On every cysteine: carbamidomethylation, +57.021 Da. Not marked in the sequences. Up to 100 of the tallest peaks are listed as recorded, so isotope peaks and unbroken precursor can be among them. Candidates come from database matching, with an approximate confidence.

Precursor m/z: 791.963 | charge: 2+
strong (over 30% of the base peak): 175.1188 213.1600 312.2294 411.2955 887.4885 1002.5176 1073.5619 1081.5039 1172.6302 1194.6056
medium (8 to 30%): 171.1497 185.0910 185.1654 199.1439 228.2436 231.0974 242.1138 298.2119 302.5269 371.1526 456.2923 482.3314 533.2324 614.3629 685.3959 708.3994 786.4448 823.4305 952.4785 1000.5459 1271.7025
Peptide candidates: {"VLVVVADTTASAPALR": "99%"}
Molecular formula: C70H123N19O22
Theoretical neutral mass: 1581.9090 Da
Residues the ladder does not order: V1-L2, S11-A12, P13-L15
Peak annotations: 171.1497: int. VV-28; 175.1188: y1; 185.1654: a2; 199.1439: int. VV; 213.1600: b2; 298.2119: int. VVV; 312.2294: b3; 411.2955: b4; 456.2923: y4; 614.3629: y6; 685.3959: y7; 786.4448: y8; 887.4885: y9; 1002.5176: y10; 1073.5619: y11; 1172.6302: y12; 1271.7025: y13

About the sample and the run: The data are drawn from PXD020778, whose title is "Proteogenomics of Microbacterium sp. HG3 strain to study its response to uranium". Species: Microbacterium sp. Experimental condition: strain: HG3. Cleavage enzyme: trypsin. The data come from Q Exactive HF.